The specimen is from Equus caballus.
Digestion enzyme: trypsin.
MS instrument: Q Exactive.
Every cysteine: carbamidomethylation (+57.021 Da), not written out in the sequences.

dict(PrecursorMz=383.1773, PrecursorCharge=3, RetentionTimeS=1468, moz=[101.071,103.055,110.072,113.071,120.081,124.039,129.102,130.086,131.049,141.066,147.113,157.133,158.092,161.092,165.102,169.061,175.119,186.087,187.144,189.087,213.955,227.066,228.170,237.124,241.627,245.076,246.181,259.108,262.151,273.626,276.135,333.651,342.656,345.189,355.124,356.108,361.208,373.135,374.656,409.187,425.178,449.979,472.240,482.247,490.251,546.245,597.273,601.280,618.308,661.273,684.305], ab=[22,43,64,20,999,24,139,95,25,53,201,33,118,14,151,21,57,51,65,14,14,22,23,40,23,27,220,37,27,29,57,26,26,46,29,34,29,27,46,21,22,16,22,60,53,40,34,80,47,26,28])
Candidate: NAITSN[Deamidated]HM[Oxidation]SR, probability 99%
Formula: C44H74N16O18S
Calculated monoisotopic mass: 1146.5088 Da
Error: +1.1 ppm
Share of listed intensity explained: 21%
Cleavages seen: 8 of 9
Neutral mass: 1146.510 Da
Residues the ladder does not order: N1-A2
Fragment ions:
- y1, 175.119
- y2, 262.151
- y3, 409.187
- y4, 546.245
- y4(2+), 273.626
- y5, 661.273
- y6(2+), 374.656
- y7(2+), 425.178
- b2, 186.087
- y3-CH4SO, 345.189
- y4-CH4SO, 482.247
- y4-CH4SO(2+), 241.627
- y5-CH4SO, 597.273
- y6-CH4SO, 684.305
- y6-CH4SO(2+), 342.656
- b2-NH3, 169.061
- a2, 158.092
- imm H, 110.072